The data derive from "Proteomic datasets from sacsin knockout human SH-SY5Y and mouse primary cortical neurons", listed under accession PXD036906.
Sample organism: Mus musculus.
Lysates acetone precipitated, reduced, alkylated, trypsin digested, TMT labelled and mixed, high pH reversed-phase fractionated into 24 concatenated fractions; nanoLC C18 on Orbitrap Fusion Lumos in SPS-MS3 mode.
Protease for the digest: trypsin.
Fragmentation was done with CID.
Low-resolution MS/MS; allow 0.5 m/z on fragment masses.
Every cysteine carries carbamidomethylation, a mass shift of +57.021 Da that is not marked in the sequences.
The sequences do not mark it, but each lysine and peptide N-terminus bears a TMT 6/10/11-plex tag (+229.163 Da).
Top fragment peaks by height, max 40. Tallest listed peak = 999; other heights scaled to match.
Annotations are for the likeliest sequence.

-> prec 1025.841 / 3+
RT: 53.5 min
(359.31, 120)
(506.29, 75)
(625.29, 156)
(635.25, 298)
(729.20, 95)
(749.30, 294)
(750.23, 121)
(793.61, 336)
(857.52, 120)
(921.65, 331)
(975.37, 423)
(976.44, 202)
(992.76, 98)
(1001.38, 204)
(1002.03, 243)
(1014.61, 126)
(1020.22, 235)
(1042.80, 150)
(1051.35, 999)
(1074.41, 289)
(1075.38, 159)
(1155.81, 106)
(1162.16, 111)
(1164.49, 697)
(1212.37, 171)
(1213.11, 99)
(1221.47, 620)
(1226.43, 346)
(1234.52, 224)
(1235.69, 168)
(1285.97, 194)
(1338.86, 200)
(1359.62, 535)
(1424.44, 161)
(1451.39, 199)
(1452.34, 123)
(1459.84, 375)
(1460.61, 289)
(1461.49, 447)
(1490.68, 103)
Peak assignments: y5 = 625.29, y10 = 1234.52, y12 = 1490.68, y16(2+) = 1001.38, y17(2+) = 1051.35, y19(2+) = 1164.49, y20(2+) = 1221.47, y21(2+) = 1285.97, y22(2+) = 1359.62, b2 = 506.29, b3 = 635.25, b4 = 749.30, b6 = 975.37, b7 = 1074.41, b11(2+) = 793.61, b13(2+) = 921.65, b17(2+) = 1162.16, b18(2+) = 1226.43, b20(2+) = 1338.86, b22(2+) = 1451.39, b12(2+) or y21(3+) = 857.52, b4 13C = 750.23, b6 13C = 976.44, b7 13C = 1075.38, y10 13C = 1235.69
Candidates:
  EFENPEVPREEQQPQQQQPQPQR, probability 99%
Calculated mass: 3074.5009 Da
Explained intensity: 72%
Bonds covered: 12 of 22
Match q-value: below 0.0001